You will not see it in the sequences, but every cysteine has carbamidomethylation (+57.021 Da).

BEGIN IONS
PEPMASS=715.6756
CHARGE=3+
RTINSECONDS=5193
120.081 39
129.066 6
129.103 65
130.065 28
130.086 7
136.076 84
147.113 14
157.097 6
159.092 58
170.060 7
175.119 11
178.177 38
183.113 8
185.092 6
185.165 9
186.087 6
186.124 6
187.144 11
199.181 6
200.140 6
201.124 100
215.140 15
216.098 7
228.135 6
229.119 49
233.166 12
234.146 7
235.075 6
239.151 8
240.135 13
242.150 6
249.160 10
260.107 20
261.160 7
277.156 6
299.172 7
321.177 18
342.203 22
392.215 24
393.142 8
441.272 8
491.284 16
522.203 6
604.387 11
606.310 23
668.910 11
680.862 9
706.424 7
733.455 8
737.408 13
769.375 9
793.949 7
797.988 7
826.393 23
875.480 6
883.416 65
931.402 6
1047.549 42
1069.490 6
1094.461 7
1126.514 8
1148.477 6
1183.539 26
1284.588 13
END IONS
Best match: DIIVSM[Oxidation]WTGGWGGYDVASSK
Confidence: firm
Alternatives: none in contention
Modifications: oxidation on M6
Chemical formula: C96H141N23O31S
Precursor error: +7.7 ppm
Matched intensity: 60%
Cleavages seen: 16 of 19
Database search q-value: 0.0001
Marked peaks:
ion	m/z
a2	201.124
imm(Y)	136.076
y1-H2O	129.103
y9	883.416
imm(W)	159.092
b2	229.119
y12	1183.539
y4	392.215
y6	606.310
y8	826.393
b3	342.203
y3	321.177
y5	491.284
y1	147.113
y13	1284.588
y7	769.375
b4	441.272
internal GGYD	393.142
y11	1126.514
y2	234.146
y1-NH3	130.086
internal TGG	216.098
internal SM[Oxidation]	235.075
y10	1069.490
internal SM[Oxidation]WT	522.203

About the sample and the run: Proteins were digested with trypsin. Instrument: Orbitrap Fusion Lumos, HCD.